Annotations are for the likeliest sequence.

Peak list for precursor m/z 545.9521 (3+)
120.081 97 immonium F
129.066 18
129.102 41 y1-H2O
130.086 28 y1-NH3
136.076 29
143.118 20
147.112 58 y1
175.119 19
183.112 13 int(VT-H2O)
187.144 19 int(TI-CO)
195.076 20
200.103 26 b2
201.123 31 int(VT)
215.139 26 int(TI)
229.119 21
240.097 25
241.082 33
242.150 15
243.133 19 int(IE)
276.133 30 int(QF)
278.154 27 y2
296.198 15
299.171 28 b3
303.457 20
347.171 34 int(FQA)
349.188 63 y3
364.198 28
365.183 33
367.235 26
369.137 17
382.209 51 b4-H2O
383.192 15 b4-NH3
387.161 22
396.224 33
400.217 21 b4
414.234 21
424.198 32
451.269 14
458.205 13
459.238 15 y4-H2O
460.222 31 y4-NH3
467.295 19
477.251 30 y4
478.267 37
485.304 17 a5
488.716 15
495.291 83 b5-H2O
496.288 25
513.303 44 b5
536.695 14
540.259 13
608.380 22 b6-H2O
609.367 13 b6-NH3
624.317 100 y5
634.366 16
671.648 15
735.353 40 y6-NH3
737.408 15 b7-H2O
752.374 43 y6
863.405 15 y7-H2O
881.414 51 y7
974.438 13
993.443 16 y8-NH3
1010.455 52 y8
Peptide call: QAVTIIEEQFQAMK
Posterior probability: 99%
Modifications: none
Elemental formula: C72H118N18O23S
Calculated mass: 1634.8338 Da
Precursor mass error: +0.4 ppm
Bonds covered: 12 of 13
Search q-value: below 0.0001
Species: Bacillus atrophaeus
Neutral mass: 1634.834 Da
Residues the ladder does not order: Q1-A2

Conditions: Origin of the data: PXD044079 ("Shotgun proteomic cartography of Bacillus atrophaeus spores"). The specimen is from Bacillus atrophaeus ATCC 9372. Digest: trypsin. Source instrument: Q Exactive HF.